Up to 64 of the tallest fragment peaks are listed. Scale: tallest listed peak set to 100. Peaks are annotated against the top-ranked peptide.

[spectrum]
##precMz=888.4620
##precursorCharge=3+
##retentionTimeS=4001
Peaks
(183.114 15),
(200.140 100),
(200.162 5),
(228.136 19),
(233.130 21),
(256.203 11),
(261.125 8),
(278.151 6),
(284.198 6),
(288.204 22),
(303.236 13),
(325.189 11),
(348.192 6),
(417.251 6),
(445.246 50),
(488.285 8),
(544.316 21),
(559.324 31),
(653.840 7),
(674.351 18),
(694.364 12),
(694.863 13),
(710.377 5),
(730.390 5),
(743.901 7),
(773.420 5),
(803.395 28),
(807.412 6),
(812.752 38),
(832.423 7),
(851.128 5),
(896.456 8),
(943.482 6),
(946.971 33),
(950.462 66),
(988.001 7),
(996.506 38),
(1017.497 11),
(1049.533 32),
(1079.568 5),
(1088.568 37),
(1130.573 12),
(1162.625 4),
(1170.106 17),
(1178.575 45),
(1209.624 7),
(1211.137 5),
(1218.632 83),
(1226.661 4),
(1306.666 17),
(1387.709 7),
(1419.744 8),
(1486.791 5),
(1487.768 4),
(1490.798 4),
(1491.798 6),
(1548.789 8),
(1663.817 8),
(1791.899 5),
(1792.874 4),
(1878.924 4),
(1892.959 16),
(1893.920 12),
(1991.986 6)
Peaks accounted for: 200.140 -> a2 | 228.136 -> b2 | 233.130 -> PY-CO internal | 256.203 -> K[Propionyl]V-CO internal | 261.125 -> PY internal | 284.198 -> K[Propionyl]V internal | 288.204 -> y2 | 325.189 -> b3 | 348.192 -> YK[Propionyl] internal | 417.251 -> y3 | 445.246 -> PYK[Propionyl] internal | 488.285 -> y4 | 544.316 -> PYK[Propionyl]V internal | 559.324 -> y5 | 653.840 -> y11++ | 674.351 -> y6 | 710.377 -> y12++ | 773.420 -> PYK[Propionyl]VTQ internal | 803.395 -> y7 | 812.752 -> y20+++ | 832.423 -> y14++ | 896.456 -> y15++ | 946.971 -> y16++ | 950.462 -> y8 | 988.001 -> y17-NH3++ | 996.506 -> y17++ | 1049.533 -> y9 | 1079.568 -> y18-H2O++ | 1088.568 -> y18++ | 1170.106 -> y19++ | 1178.575 -> y10 | 1209.624 -> y20-H2O++ | 1218.632 -> y20++ | 1306.666 -> y11 | 1419.744 -> y12 | 1548.789 -> y13 | 1663.817 -> y14 | 1791.899 -> y15 | 1892.959 -> y16 | 1991.986 -> y17
Top hit: NLPYK[Propionyl]VTQDELKEVFEDAAEIR
Assignment confidence: probable
Alternatives: nothing close
Modified residues: propionylation on K5 | Bonds covered: 19 of 21 | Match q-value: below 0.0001 | From protein: Nucleolin (NCL, P19338) | Protein's organism: Homo sapiens | Order not fixed by the main ion series: N1-L2, I21-R22

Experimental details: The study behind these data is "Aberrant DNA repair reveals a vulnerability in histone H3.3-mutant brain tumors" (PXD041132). The origin of the sample is Homo sapiens. The sample: strain: U2OS; material: cells (histone gel bands from total extract). Proteins were digested with trypsin. The instrument in this experiment was Q Exactive HF; ions were fragmented by HCD.